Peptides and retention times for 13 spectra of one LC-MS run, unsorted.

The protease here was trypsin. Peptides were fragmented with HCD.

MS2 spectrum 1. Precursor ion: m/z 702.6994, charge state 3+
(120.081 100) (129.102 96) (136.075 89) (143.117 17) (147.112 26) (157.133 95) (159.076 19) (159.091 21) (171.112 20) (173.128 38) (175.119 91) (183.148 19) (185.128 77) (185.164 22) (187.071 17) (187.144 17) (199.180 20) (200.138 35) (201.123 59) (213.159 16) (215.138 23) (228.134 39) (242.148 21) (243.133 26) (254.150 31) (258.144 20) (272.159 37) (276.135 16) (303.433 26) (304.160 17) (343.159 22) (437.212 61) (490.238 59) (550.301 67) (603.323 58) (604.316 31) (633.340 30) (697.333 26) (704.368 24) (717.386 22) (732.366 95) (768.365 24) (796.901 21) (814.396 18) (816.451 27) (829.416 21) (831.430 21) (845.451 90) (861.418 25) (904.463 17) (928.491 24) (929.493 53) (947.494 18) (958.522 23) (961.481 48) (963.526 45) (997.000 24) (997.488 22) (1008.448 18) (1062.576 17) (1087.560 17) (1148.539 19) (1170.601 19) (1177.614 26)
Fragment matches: y1 +R at 175.119, y2 +E at 304.160, y3 +W at 490.238, y4 +L at 603.323, y5 +E at 732.366, y6 +L at 845.451, y7 +L at 958.522, y8 +E at 1087.560, y12²⁺ at 796.901, y13²⁺ +E at 861.418, y15²⁺ +SL at 961.481, y16²⁺ +A at 997.000, b2 +LA at 185.128, b3 +S at 272.159, b10 at 1148.539, y13-CH4SO²⁺ at 829.416, b3-H2O at 254.150, a2 at 157.133, imm W at 159.091
Proposed sequence: LASLETEKM(+15.99)ELLELWER [0.99]
Eluted at 68.0 min

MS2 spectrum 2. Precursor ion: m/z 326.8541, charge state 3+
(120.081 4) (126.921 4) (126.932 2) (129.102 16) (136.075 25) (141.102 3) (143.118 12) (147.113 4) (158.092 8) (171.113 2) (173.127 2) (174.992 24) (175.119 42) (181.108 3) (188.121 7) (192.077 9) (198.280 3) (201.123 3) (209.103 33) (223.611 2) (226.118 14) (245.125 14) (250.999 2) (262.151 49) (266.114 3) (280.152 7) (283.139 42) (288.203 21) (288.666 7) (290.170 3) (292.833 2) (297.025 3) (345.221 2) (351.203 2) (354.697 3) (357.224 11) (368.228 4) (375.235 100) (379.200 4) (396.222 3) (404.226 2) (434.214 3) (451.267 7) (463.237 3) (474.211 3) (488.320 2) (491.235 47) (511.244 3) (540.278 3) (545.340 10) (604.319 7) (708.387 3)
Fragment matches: y1 +R at 175.119, y2 +S at 262.151, y3 +I at 375.235, y3²⁺ at 188.121, y4 +I at 488.320, y5 +G at 545.340, b2 +AH at 209.103, b4 +PQ at 434.214, b5 +G at 491.235, b6 +I at 604.319, y1-NH3 at 158.092, y2-NH3 at 245.125, y3-H2O at 357.224, b5-NH3 at 474.211, a2 at 181.108, int(GI-CO) at 143.118, int(GI) at 171.113, int(IS-CO) at 173.127, int(IS) at 201.123, int(PQ) at 226.118, int(PQG) at 283.139, int(PQGI) at 396.222
Proposed sequence: AHPQGIISR [0.99]
Eluted at 6.5 min

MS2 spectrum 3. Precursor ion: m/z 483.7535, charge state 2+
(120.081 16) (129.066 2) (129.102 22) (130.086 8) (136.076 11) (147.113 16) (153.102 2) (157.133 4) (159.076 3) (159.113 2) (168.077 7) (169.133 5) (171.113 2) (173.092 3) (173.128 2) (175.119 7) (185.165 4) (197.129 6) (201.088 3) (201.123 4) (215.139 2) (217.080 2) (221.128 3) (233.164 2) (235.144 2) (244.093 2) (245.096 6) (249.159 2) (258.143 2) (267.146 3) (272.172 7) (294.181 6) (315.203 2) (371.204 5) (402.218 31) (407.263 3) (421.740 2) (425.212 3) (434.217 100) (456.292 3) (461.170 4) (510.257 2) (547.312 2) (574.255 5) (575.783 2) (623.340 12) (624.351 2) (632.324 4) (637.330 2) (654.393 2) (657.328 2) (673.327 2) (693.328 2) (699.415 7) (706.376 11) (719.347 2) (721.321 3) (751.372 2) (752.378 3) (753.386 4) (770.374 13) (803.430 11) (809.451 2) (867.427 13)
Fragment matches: y1 +K at 147.113, y2 +F at 294.181, y3 +L at 407.263, y5 +SE at 623.340, y6 +M(+15.99) at 770.374, y7 +P at 867.427, y7²⁺ at 434.217, b2 +VP at 197.129, b6 at 673.327, y1-H2O at 129.102, y1-NH3 at 130.086, y6-CH4SO at 706.376, y7-CH4SO at 803.430, y7-CH4SO²⁺ at 402.218, y7-H2O²⁺ at 425.212, a2 at 169.133, int(SE) at 217.080, int(PM(+15.99)) at 245.096, int(PM(+15.99)SE) at 461.170, int(PM(+15.99)SEL) at 574.255, int(PM(+15.99)SELF) at 721.321, imm F at 120.081
Proposed sequence: VPM(+15.99)SELFK [0.99]
Eluted at 24.3 min

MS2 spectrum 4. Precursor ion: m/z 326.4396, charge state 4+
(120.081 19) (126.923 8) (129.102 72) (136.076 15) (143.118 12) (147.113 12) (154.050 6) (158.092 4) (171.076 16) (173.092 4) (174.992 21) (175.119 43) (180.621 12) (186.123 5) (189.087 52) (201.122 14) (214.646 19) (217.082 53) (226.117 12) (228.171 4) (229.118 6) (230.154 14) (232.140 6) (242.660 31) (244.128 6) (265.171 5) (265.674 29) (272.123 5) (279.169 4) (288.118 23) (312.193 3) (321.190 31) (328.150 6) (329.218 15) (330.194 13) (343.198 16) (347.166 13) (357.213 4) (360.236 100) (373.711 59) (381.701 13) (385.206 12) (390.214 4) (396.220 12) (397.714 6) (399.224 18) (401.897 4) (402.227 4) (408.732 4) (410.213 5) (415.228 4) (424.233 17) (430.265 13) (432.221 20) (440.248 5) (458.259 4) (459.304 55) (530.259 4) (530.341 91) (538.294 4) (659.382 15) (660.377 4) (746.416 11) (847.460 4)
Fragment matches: y1 +R at 175.119, y3 +GK at 360.236, y3²⁺ at 180.621, y4 +V at 459.304, y4²⁺ at 230.154, y5 +A at 530.341, y5²⁺ at 265.674, y6 +E at 659.382, y6²⁺ at 330.194, y7 +S at 746.416, y7²⁺ at 373.711, y8 +T at 847.460, y8²⁺ at 424.233, y10²⁺ +DL at 538.294, y11³⁺ +K at 401.897, b2 +VK at 228.171, b3 +D at 343.198, b5²⁺ +LT at 279.169, y1-NH3 at 158.092, y6-H2O²⁺ at 321.190, y8-H2O²⁺ at 415.228, int(TS-H2O) at 171.076, int(GK) at 186.123, int(TS) at 189.087, int(DL-CO) at 201.122, int(SE) at 217.082, int(DL) at 229.118, int(KD) at 244.128, int(SEA) at 288.118, int(KDL) at 357.213, int(KDLT) at 458.259
Proposed sequence: VKDLTSEAVGKR [0.99]
Eluted at 7.0 min

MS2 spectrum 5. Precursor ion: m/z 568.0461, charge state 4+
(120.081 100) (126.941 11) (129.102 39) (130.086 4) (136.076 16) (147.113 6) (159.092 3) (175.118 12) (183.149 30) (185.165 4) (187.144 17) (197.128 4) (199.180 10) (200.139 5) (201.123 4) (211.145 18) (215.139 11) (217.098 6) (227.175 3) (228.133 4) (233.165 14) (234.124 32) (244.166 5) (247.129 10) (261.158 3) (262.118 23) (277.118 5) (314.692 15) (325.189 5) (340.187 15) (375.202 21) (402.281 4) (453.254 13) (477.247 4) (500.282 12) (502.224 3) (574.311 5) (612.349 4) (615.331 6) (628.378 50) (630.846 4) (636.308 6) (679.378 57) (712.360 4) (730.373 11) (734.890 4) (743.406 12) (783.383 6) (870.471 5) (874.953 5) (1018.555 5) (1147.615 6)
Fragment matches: y1 +K at 147.113, y3 +VR at 402.281, y5 +PE at 628.378, y5²⁺ at 314.692, y6 +D at 743.406, y8 +FK at 1018.555, y9 +E at 1147.615, y9²⁺ at 574.311, y10²⁺ +I at 630.846, y11²⁺ +P at 679.378, y11³⁺ at 453.254, b2 +NF at 262.118, b3 +I at 375.202, b5 +FN at 636.308, b6 +F at 783.383, y1-H2O at 129.102, y1-NH3 at 130.086, y12-H2O²⁺ at 734.890, a2 at 234.124, int(PI-CO) at 183.149, int(PI) at 211.145, int(FI-CO) at 233.165, int(FI) at 261.158, int(FE) at 277.118, int(EPI) at 340.187, int(PIEFKD) at 730.373, imm F at 120.081
Proposed sequence: NFIFNFEPIEFKDPEVRK [0.99]
Eluted at 68.9 min

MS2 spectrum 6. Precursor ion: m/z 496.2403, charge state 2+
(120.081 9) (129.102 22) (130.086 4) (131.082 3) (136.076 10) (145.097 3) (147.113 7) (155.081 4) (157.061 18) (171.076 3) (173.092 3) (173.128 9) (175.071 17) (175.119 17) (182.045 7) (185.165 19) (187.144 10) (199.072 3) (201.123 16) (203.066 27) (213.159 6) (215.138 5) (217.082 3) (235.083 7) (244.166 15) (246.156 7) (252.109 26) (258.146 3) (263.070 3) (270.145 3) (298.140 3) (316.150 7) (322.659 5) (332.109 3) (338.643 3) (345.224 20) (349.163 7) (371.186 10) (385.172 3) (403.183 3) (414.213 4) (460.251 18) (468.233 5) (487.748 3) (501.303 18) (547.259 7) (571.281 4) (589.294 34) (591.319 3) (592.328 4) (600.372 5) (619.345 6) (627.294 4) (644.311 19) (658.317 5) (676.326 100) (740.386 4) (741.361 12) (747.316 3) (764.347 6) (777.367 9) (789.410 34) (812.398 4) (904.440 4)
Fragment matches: y1 +R at 175.119, y2 +A at 246.156, y3 +V at 345.224, y4 +D at 460.251, y5 +E at 589.294, y6 +S at 676.326, y7 +L at 789.410, y8 +D at 904.440, b2 +SD at 203.066, b3 +L at 316.150, b4 +S at 403.183, y5-H2O at 571.281, y6-H2O at 658.317, b3-H2O at 298.140, b4-H2O at 385.172, a2 at 175.071, int(LS-CO) at 173.128, int(SE-H2O) at 199.072, int(LS) at 201.123, int(SE) at 217.082, int(SED) at 332.109
Proposed sequence: SDLSEDVAR [0.99]
Eluted at 14.5 min

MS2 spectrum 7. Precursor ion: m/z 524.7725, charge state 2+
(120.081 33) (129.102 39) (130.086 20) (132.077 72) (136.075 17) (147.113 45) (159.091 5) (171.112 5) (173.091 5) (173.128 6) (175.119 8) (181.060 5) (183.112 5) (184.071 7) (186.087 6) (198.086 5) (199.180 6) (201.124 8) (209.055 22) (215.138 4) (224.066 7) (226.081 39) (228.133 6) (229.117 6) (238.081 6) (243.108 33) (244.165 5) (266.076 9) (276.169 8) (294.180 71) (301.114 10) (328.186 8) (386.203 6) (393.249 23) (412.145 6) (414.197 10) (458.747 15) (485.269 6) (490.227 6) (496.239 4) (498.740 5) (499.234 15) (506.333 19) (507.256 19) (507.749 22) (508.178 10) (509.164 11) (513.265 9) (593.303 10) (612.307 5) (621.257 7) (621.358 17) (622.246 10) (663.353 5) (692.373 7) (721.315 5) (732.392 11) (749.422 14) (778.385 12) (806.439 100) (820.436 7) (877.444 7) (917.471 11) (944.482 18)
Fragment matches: y1 +K at 147.113, y2 +F at 294.180, y3 +V at 393.249, y4 +L at 506.333, y5 +D at 621.358, y6 +Q at 749.422, y7 +G at 806.439, b2 +NQ at 243.108, y1-H2O at 129.102, y1-NH3 at 130.086, y2-H2O at 276.169, y6-NH3 at 732.392, y8-NH3 at 917.471, y8-H2O²⁺ at 458.747, b2-NH3 at 226.081, int(QG) at 186.087, int(DL-CO) at 201.124, int(DL) at 229.117, int(GQD) at 301.114, int(DLV) at 328.186, int(GQDL) at 414.197, imm F at 120.081
Proposed sequence: NQGQDLVFK [0.99]
Eluted at 22.6 min

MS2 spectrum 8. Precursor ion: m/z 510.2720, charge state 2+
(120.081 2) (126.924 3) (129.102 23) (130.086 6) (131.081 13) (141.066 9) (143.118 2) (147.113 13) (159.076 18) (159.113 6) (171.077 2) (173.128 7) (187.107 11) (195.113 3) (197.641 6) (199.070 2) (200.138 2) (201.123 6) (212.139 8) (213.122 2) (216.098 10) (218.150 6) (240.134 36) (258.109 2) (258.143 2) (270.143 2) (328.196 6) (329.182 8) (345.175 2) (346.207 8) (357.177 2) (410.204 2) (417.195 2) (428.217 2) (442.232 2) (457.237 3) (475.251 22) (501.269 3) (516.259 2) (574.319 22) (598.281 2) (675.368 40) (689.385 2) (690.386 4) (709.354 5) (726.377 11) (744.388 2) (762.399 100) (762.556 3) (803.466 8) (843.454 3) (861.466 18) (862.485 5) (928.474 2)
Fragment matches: y1 +K at 147.113, y2 +A at 218.150, y3 +Q at 346.207, y4 +E at 475.251, y5 +V at 574.319, y6 +T at 675.368, y7 +S at 762.399, y8 +V at 861.466, b2 +GT at 159.076, b3 +V at 258.143, b4 +S at 345.175, y1-H2O at 129.102, y1-NH3 at 130.086, y2-H2O at 200.138, y2-NH3 at 201.123, y3-H2O at 328.196, y3-NH3 at 329.182, y4-H2O at 457.237, y7-H2O at 744.388, y8-H2O at 843.454, b2-H2O at 141.066, b3-H2O at 240.134, b5-H2O at 428.217, a2 at 131.081, p-H2O²⁺ at 501.269, int(VS-CO) at 159.113, int(VS) at 187.107, int(EQ) at 258.109, int(VEQ) at 357.177, int(STVE) at 417.195
Proposed sequence: GTVSTVEQAK [0.99]
Eluted at 6.2 min

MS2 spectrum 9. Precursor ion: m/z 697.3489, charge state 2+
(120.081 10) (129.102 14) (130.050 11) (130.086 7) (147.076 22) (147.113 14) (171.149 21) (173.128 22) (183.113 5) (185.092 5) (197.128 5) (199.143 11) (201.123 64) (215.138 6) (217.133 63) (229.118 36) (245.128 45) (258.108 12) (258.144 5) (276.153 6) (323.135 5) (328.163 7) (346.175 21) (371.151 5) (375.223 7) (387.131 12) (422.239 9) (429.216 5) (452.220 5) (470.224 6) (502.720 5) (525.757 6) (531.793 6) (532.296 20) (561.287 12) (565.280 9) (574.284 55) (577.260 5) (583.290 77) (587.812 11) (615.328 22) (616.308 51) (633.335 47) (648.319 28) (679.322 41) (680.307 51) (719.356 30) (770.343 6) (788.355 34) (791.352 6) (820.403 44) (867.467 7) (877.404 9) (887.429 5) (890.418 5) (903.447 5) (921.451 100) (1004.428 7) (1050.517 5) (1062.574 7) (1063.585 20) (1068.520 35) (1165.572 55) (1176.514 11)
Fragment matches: y1 +K at 147.113, y2 +E at 276.153, y3 +V at 375.223, y5 +GE at 561.287, y6 +S at 648.319, y7 +A at 719.356, y8 +T at 820.403, y9 +T at 921.451, y10 +F at 1068.520, y11 +P at 1165.572, y11²⁺ at 583.290, b2 +VE at 229.118, b5 +PFT at 574.284, b9 at 890.418, y1-H2O at 129.102, y1-NH3 at 130.086, y2-H2O at 258.144, y9-H2O at 903.447, y9-H2O²⁺ at 452.220, y10-H2O at 1050.517, y10-H2O²⁺ at 525.757, a2 at 201.123, int(PF-CO) at 217.133, int(PF) at 245.128, int(PFT-H2O) at 328.163, int(PFT) at 346.175, imm F at 120.081
Proposed sequence: VEPFTTASGEVEK [0.99]
Eluted at 25.8 min

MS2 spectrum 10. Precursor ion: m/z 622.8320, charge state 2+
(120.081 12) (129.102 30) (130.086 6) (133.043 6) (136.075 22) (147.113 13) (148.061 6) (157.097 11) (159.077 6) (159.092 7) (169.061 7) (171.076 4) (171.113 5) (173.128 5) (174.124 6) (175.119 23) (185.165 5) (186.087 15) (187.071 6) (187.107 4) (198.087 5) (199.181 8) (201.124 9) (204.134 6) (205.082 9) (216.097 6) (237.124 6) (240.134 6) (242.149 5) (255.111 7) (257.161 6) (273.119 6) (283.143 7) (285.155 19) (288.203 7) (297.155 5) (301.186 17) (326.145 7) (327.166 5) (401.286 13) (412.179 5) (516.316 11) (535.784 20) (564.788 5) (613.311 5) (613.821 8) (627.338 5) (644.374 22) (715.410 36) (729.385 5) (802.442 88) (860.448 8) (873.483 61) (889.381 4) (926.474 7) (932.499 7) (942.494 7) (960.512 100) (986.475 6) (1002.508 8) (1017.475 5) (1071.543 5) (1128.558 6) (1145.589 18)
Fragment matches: y1 +R at 175.119, y2 +L at 288.203, y3 +L at 401.286, y4 +D at 516.316, y5 +Q at 644.374, y6 +A at 715.410, y7 +S at 802.442, y8 +A at 873.483, y9 +S at 960.512, y11 +GQ at 1145.589, b2 +VG at 157.097, b3 +Q at 285.155, y5-NH3 at 627.338, y9-H2O at 942.494, y10-NH3 at 1071.543, y10-H2O²⁺ at 535.784, y11-NH3 at 1128.558, y11-NH3²⁺ at 564.788, a2 at 129.102, a3 at 257.161, p-H2O²⁺ at 613.821, int(SA) at 159.077, int(GQ) at 186.087, int(QS-H2O) at 198.087, int(QS) at 216.097, int(GQS-H2O) at 255.111, int(GQS) at 273.119
Proposed sequence: VGQSASAQDLLR [0.99]
Eluted at 24.7 min

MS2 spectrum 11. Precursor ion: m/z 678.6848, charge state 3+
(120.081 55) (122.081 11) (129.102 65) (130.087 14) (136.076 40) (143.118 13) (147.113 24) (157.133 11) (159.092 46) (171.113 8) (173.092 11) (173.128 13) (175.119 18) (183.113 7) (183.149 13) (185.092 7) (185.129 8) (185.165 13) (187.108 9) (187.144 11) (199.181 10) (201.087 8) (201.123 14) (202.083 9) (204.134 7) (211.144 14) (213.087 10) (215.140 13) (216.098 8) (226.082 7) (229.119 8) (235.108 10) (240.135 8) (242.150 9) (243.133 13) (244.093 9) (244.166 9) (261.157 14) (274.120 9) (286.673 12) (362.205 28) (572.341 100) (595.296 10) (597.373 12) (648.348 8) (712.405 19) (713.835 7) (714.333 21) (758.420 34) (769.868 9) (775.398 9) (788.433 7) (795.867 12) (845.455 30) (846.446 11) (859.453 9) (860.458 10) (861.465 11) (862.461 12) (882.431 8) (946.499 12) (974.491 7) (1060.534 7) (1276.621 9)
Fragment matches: y1 +K at 147.113, y2 +G at 204.134, y3 +G at 261.157, y4 +T at 362.205, y6 +PI at 572.341, y6²⁺ at 286.673, y7 +W at 758.420, y8 +S at 845.455, y9 +E at 974.491, b5 at 597.373, b6 +D at 712.405, b7 +F at 859.453, b8 +S at 946.499, b9 +N at 1060.534, b10²⁺ +E at 595.296, b11 +S at 1276.621, y1-H2O at 129.102, y1-NH3 at 130.087, y2-NH3 at 187.108, y4-NH3²⁺ at 173.092, b2-NH3 at 240.135, b2-H2O²⁺ at 120.081, int(PI-CO) at 183.149, int(IT-CO) at 187.144, int(SN) at 202.083, int(PI) at 211.144, int(IT) at 215.140, int(TGG) at 216.098, int(NE-H2O) at 226.082, int(FS) at 235.108, int(QL) at 242.150, int(NE) at 244.093, int(SW) at 274.120, imm W at 159.092
Proposed sequence: KQLQVDFSNESWPITGGK [0.99]
Eluted at 58.1 min

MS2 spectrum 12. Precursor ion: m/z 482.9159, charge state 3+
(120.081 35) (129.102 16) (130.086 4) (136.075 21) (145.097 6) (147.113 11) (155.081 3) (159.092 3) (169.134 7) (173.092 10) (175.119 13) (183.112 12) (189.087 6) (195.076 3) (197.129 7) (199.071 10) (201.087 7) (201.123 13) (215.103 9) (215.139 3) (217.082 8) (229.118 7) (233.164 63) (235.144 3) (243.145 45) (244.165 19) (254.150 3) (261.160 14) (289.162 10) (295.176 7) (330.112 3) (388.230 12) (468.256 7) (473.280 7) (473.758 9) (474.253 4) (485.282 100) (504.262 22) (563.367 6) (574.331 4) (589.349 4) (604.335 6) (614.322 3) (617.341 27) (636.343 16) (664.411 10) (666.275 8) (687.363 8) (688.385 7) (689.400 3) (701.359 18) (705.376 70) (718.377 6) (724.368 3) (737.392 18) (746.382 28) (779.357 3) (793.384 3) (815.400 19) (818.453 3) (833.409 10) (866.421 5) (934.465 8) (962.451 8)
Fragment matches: y1 +R at 175.119, y2 +N at 289.162, y3 +V at 388.230, y4 +P at 485.282, y4²⁺ at 243.145, y5 +E at 614.322, y6 +S at 701.359, b4 at 504.262, b5 +L at 617.341, b6 +E at 746.382, b7 +S at 833.409, b8 +E at 962.451, y4-NH3 at 468.256, b7-H2O at 815.400, a5 at 589.349, a8 at 934.465, int(PV-CO) at 169.134, int(EA-CO) at 173.092, int(ES-CO) at 189.087, int(PV) at 197.129, int(ES-H2O) at 199.071, int(EA) at 201.087, int(ES) at 217.082, imm F at 120.081
Proposed sequence: FREALESEPVNR [0.99]
Eluted at 16.9 min

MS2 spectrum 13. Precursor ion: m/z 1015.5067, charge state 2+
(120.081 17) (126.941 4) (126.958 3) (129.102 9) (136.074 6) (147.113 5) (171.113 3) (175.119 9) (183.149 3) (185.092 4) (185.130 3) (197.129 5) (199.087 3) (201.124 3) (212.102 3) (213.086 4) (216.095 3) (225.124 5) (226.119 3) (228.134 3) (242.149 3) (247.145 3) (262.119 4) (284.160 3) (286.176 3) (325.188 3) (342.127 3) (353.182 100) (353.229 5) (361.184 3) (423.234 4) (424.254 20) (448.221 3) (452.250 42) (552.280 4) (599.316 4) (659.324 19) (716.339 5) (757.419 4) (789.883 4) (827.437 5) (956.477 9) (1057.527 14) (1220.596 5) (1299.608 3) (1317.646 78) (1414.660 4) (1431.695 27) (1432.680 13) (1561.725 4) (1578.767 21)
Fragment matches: y1 +R at 175.119, y3 +FT at 423.234, y4 +E at 552.280, y6 +FK at 827.437, y7 +E at 956.477, y8 +T at 1057.527, y9 +Y at 1220.596, y10 +P at 1317.646, y10²⁺ at 659.324, y11 +N at 1431.695, y11²⁺ at 716.339, y12 +F at 1578.767, y12²⁺ at 789.883, b2 +(-17.03)-QL at 225.124, b3 +Q at 353.182, b4 +V at 452.250, b5 +F at 599.316, y11-NH3 at 1414.660, y12-NH3 at 1561.725, a2 at 197.129, a3 at 325.188, a4 at 424.254, int(NP) at 212.102, int(QV) at 228.134, int(LQ) at 242.149, int(VF) at 247.145, int(FN) at 262.119, int(VFN) at 361.184, imm F at 120.081, imm Y at 136.074
Proposed sequence: (-17.03)-QLQVFNPYTEFKEFTR [0.99]
Eluted at 73.5 min